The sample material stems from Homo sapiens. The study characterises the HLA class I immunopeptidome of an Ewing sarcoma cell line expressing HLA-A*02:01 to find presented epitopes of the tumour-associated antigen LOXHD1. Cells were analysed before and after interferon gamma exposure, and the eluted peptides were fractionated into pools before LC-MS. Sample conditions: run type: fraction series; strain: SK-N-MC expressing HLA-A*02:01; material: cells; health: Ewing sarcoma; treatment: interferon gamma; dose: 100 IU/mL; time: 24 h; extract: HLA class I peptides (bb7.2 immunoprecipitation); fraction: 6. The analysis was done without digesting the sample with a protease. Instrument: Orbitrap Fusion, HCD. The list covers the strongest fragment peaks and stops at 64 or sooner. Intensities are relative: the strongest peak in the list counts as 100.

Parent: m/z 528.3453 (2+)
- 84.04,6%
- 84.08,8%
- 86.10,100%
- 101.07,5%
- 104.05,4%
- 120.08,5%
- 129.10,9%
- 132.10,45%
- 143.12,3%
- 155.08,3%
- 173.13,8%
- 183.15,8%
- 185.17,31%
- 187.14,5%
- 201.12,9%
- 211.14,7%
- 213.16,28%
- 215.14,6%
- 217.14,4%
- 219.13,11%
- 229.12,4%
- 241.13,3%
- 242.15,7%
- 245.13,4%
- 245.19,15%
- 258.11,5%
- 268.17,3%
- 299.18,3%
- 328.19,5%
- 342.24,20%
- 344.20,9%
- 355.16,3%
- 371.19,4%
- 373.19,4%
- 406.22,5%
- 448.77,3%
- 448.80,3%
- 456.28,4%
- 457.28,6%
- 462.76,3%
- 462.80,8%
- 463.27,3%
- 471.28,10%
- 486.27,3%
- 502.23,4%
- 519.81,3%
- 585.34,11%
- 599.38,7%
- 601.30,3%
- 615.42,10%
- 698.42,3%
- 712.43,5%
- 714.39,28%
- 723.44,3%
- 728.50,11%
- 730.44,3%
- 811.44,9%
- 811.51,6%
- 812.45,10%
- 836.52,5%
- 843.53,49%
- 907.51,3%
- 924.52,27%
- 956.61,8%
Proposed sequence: VLDITRLLL
P(correct): 99%
Chemical formula: C49H90N12O13
Share of listed intensity explained: 53%
Bonds covered: 7 of 8
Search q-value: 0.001
From protein: Inositol hexakisphosphate and diphosphoinositol-pentakisphosphate kinase 1 (PPIP5K1, Q6PFW1)
Residues: 444-452
Organism: Homo sapiens
Observed mass: 1054.676 Da
Peaks accounted for: Imm-L/I (86.10) | y1 (132.10) | a2 (185.17) | internal IT-CO (187.14) | internal LD-CO (201.12) | b2 (213.16) | internal IT (215.14) | internal LD (229.12) | y2 (245.19) | b3 (328.19) | b8 2+ (462.80) | internal DITR (486.27) | y5 (615.42) | b6 (698.42) | y6 (728.50) | b7 (811.51) | y7 (843.53) | y8 (956.61)
Another precursor seems to contribute: VLMLQEPLL/2 at m/z 528.31, with y3 (342.24) | b3 (344.20) | b4 (457.28) | y4 (471.28) | b5 (585.34) | y6 (712.43) | b6 (714.39) | b7 (811.44) | b8 (924.52)